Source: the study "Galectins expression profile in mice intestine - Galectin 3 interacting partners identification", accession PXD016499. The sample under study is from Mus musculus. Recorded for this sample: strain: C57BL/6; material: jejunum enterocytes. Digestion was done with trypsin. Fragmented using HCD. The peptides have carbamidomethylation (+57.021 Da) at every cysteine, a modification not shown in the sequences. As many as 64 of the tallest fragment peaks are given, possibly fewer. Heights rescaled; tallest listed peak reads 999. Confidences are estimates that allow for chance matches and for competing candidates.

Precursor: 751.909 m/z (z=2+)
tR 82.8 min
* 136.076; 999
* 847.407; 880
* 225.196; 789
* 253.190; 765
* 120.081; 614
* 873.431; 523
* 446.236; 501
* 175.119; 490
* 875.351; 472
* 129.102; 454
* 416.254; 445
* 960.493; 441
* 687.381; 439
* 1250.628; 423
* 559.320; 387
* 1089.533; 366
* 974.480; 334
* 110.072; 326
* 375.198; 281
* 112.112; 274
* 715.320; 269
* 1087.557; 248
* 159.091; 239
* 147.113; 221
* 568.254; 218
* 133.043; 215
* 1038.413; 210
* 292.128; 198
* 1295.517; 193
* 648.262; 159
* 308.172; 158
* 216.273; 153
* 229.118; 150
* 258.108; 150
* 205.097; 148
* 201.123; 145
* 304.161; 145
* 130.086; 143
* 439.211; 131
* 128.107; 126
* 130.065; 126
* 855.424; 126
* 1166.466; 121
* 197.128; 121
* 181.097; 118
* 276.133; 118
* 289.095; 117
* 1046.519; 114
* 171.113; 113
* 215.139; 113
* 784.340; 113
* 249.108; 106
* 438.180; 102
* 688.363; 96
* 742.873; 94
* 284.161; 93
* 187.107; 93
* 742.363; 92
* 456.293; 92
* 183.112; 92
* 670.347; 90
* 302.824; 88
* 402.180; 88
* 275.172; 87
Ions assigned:
mz,ion
112.112,a1
129.102,y1-H2O
130.086,y1-NH3
136.076,immonium Y
147.113,y1
225.196,a2
253.190,b2
416.254,b3
670.347,b11-NH3^2+
855.424,y7-H2O
873.431,y7
974.480,y8
1087.557,y9
1250.628,y10
Ranking:
1. [Delta:H(2)C(2)]-ILYLTPEQEKDK - very weak, 35%
Measured neutral mass: 1501.803 Da